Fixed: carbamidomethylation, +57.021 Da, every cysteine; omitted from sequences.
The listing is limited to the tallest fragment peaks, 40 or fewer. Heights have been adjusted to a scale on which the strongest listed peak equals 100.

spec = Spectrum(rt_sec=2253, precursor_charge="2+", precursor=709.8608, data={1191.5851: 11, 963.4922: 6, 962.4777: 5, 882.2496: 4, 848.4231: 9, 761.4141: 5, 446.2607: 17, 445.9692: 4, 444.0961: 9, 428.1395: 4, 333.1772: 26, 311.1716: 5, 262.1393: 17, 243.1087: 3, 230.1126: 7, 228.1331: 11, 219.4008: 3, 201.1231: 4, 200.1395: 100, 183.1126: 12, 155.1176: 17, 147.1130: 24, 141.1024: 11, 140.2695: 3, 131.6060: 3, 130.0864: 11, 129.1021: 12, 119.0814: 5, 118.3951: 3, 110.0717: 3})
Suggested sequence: NITQNSDSLIADK [near certain]
PTMs: none
Monoisotopic mass: 1417.7049 Da
Error: +1.5 ppm
Matched intensity: 75%
Neutral mass: 1417.707 Da
Fragment matches:
* 147.1130 = y1
* 262.1393 = y2
* 333.1772 = y3
* 446.2607 = y4
* 962.4777 = y9
* 1191.5851 = y11
* 228.1331 = b2
* 129.1021 = y1-H2O
* 130.0864 = y1-NH3
* 311.1716 = b3-H2O
* 200.1395 = a2
* 183.1126 = internal SL-H2O
* 201.1231 = internal SL
* 230.1126 = internal TQ
* 243.1087 = internal QN

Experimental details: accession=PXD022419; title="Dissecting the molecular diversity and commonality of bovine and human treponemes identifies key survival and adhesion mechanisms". Experimental condition: material: cell pellet. Proteins were proteolysed with trypsin. Acquired on Q Exactive.